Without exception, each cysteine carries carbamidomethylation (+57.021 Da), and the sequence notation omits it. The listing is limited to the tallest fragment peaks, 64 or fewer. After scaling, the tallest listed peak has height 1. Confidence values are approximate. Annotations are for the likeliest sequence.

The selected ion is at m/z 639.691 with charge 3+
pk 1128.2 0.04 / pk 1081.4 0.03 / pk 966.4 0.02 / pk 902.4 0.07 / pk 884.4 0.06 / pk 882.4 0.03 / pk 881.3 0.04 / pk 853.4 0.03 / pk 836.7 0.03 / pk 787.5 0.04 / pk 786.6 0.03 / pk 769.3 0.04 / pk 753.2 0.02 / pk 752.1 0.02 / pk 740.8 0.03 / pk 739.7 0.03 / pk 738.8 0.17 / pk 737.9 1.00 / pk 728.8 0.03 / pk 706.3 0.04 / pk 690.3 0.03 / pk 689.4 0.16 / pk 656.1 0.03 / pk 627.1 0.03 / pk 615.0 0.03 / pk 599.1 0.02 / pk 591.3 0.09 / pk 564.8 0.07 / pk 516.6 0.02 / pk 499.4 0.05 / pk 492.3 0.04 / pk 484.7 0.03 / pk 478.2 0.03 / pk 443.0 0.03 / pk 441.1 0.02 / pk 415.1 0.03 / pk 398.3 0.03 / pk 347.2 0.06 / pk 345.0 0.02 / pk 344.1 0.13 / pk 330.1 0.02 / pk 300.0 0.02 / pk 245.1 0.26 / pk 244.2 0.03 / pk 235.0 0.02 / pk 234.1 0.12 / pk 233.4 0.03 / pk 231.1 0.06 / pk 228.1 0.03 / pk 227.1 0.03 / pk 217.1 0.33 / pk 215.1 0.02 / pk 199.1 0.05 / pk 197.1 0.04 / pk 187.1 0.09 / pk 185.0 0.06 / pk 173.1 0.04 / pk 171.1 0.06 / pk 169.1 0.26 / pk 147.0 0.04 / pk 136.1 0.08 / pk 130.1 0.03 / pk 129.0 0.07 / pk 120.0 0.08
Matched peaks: 120.0 immonium F | 129.0 y1-H2O | 147.0 y1 | 217.1 a2 | 227.1 b2-H2O | 234.1 y2 | 245.1 b2 | 330.1 y3-NH3 | 344.1 b3 | 347.2 y3 | 478.2 y4 | 591.3 y5 | 689.4 y12^2 | 706.3 y6 | 737.9 y13^2 | 787.5 y14^2 | 902.4 y16^2 | 966.4 y8
Best candidate: IMVVPPAKDFIDIMLSK
Confidence in the match: 99%
PTMs: none | Theoretical neutral mass: 1916.0515 Da | Cleavages seen: 12 of 16 | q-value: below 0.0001

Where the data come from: Species listed for the study: Drosophila melanogaster and Homo sapiens. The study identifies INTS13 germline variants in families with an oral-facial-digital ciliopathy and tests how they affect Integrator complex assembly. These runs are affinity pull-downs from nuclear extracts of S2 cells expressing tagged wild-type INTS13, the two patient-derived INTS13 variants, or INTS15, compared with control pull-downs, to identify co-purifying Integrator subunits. Experimental condition: strain: S2. Enzyme: trypsin. The measurements were made on Orbitrap Fusion. Expect fragment mass errors of up to 0.5 m/z.